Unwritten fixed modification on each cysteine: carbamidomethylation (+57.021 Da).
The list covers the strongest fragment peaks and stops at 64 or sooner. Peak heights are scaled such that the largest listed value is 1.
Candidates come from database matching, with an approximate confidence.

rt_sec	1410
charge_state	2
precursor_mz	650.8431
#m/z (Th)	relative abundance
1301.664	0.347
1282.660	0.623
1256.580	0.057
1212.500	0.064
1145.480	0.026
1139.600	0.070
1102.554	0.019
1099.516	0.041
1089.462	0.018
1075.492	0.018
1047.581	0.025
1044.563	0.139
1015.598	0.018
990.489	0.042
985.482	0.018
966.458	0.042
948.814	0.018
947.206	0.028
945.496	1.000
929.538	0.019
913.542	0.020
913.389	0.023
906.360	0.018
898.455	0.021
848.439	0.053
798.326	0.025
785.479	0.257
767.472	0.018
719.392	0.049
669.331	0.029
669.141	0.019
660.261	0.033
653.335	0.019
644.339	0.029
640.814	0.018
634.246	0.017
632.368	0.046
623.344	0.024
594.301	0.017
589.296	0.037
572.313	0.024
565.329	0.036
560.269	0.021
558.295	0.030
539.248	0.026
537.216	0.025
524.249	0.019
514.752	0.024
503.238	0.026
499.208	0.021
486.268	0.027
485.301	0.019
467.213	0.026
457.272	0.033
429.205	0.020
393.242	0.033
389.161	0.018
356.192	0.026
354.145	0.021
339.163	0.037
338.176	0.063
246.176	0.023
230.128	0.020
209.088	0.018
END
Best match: QQVPESPQIFK (probable)
Modifications: none
Calculated mass: 1299.6823 Da
Mass error: -8.2 ppm
Intensity explained: 37%
Bonds covered: 5 of 10
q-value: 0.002
Source protein: Xaa-Pro aminopeptidase (PDIGIT_LOCUS9784, A0A9W4XLT0)
Observed mass: 1299.672 Da
Order not fixed by the main ion series: P7-K11
Ions assigned:
- b3-H2O, 338.18
- b3-NH3, 339.16
- b3, 356.19
- internal PQIF, 486.27
- y5, 632.37
- b6, 669.33
- y6, 719.39
- y7, 848.44
- y8, 945.50
- b9-NH3, 990.49
- y9, 1044.56

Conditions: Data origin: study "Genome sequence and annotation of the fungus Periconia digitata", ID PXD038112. Sample origin: Periconia digitata. Experimental condition: strain: Y3 (CNCM I-4278); material: mycelium. The digesting enzyme was trypsin. Spectrometer: timsTOF Pro.